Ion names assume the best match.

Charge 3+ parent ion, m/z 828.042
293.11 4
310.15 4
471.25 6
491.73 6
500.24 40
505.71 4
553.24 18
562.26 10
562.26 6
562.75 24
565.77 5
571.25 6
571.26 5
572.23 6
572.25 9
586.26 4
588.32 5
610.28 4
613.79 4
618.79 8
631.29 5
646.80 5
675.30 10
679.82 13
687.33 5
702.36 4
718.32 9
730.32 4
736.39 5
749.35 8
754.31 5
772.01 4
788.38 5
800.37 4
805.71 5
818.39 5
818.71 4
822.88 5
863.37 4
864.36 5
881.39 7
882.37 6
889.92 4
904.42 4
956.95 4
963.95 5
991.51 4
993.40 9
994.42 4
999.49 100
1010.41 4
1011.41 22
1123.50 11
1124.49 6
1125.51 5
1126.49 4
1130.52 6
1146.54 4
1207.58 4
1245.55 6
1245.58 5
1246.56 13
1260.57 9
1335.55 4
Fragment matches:
- 471.25: int(EILN[Deamidated])
- 491.73: y8-NH3 2+
- 500.24: y8 2+
- 553.24: b5-H2O
- 565.77: y9 2+
- 571.25: b5
- 572.25: b5 iso1
- 675.30: y5
- 679.82: y11 2+
- 718.32: b6
- 788.38: y6
- 863.37: b7-H2O
- 864.36: b7-NH3
- 881.39: b7
- 993.40: b8-NH3
- 999.49: y8
- 1010.41: b8
- 1011.41: b8 iso1
- 1123.50: b9
- 1130.52: y9
- 1245.55: y10
- 1246.56: y10 iso1
Best hit: EQQNAFYEILN[Deamidated]MPNLNEEQR isolated at M+1, moderate

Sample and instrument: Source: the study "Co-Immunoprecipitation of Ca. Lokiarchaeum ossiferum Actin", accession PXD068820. Sample from Candidatus Lokiarchaeum ossiferum. Recorded for this sample: material: formaldehyde-crosslinked cell lysate; treatment: anti-Lokiactin antibody pull-down; extract: immunoprecipitation, on-bead digest. Peptides were produced with trypsin as the protease. The instrument in this experiment was timsTOF HT.